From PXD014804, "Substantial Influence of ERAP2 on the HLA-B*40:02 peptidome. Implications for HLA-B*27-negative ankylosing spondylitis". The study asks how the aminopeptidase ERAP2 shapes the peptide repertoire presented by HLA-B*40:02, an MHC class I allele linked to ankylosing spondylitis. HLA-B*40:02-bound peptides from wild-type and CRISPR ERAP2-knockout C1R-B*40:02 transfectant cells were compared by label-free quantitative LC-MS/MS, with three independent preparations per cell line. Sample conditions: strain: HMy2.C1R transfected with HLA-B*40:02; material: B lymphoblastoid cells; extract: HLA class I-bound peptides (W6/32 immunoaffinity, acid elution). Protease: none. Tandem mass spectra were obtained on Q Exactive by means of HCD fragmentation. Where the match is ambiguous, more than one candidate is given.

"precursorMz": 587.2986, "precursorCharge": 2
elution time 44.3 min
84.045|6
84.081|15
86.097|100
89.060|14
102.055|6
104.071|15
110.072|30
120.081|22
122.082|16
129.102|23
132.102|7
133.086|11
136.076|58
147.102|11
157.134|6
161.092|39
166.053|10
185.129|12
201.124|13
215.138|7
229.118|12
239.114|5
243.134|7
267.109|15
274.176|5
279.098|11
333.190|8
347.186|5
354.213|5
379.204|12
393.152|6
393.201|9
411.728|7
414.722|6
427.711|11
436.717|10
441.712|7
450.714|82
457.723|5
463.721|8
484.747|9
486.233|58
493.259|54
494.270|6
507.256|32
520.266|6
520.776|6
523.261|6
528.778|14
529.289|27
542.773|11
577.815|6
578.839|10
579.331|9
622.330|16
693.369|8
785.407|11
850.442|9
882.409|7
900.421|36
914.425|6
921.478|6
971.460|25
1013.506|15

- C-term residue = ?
  Alanine, A.

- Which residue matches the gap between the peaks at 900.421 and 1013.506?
  Delta = 113.085; match: leucine or isoleucine (L/I) (residue mass 113.084).

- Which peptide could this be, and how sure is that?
  HEKQVYDIAA (0.99)

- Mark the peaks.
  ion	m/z
immonium E-H2O	84.045
immonium K-NH3	84.081
immonium L/I	86.097
immonium E	102.055
immonium H	110.072
immonium Y	136.076
internal IA-CO	157.134
y2+	161.092
internal IA	185.129
internal DI-CO	201.124
internal DI	229.118
a2+	239.114
b2+	267.109
y3+	274.176
internal YD	279.098
b6++	393.201
b7-H2O++	441.712
b7++	450.714
b8++	507.256
b4+	523.261
b9++	542.773
b5+	622.330
b7-H2O+	882.409
b7+	900.421
b8+	1013.506